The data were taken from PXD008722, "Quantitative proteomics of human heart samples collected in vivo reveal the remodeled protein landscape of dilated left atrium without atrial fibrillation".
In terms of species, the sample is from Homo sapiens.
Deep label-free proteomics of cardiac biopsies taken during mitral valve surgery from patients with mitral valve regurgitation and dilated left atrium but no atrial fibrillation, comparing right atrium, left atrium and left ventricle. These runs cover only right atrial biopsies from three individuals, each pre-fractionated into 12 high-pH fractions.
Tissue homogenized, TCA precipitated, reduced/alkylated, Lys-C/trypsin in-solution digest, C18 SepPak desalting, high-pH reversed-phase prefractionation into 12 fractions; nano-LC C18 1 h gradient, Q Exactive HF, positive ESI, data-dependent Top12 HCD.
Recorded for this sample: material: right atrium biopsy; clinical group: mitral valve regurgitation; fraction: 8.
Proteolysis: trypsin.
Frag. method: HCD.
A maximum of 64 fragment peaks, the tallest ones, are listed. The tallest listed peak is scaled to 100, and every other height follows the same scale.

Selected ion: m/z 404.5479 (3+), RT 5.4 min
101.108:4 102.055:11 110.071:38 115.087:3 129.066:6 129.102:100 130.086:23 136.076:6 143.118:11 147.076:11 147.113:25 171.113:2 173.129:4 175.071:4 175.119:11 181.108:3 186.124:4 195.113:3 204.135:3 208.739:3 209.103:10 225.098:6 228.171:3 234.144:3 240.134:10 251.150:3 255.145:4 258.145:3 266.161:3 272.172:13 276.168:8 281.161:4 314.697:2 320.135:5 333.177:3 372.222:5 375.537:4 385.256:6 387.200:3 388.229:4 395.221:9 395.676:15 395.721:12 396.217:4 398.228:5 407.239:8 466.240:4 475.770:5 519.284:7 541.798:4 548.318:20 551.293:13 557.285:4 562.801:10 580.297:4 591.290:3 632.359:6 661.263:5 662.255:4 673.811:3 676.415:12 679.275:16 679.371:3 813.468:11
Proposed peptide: SSSHHKYIPR (secure, 99%)
Modified residues: none | Calculated mass: 1210.6207 Da | Matched intensity: 31% | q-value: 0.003 | From protein: Citramalyl-CoA lyase, mitochondrial (CLYBL, Q8N0X4) | Location: 36-45 | Specificity: one end was not made by the enzyme
Matched peaks: 101.108 immonium K | 110.071 immonium H | 136.076 immonium Y | 147.076 a2 | 175.071 b2 | 175.119 y1 | 255.145 y2-NH3 | 272.172 y2 | 375.537 y9^3 | 385.256 y3 | 407.239 y6^2 | 475.770 y7^2 | 519.284 y8^2 | 548.318 y4 | 562.801 y9^2 | 676.415 y5 | 813.468 y6